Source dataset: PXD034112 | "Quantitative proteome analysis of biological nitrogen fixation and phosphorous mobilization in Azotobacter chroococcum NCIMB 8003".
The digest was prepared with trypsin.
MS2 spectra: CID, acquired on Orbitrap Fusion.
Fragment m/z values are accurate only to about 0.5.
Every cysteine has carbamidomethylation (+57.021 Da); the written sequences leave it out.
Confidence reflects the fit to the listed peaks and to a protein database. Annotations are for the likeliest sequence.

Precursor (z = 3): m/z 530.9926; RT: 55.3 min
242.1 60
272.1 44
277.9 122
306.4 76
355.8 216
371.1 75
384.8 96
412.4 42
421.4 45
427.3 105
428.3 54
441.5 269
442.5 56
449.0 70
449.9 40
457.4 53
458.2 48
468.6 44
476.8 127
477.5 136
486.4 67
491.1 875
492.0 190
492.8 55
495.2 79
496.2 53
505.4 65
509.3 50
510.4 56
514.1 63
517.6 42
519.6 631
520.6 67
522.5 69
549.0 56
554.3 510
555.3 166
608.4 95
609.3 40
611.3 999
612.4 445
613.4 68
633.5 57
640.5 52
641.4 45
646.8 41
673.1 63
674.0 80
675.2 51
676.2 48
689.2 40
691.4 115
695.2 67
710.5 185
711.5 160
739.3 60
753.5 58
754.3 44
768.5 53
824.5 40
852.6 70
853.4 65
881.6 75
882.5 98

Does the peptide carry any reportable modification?
Negative.

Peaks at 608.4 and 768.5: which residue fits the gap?
The step is 160.1; cysteine (C) with carbamidomethylation has residue mass 160.0 and matches it.

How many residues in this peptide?
The peptide has 16 residues.

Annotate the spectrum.
457.4 = y5, 554.3 = y6 +P, 277.9 = y6^2, 611.3 = y7 +G, 710.5 = y8 +V, 355.8 = y8^2, 242.1 = b2 +LK, 608.4 = b6, 768.5 = b7 +C, 384.8 = b7^2, 881.6 = b8 +L, 441.5 = b8^2, 491.1 = b9^2 +V, 519.6 = b10^2 +G, 555.3 = y6 M+1, 609.3 = b6 M+1, 612.4 = y7 M+1

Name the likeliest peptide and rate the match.
LKGPVLCLVGPPGVGK
Estimated probability: 99%

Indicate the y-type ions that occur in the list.
y5, y6, y7 and y8.

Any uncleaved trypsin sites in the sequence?
Yes: after K2 (1 in all).

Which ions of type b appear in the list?
b2, b6, b7, b8, b9 and b10.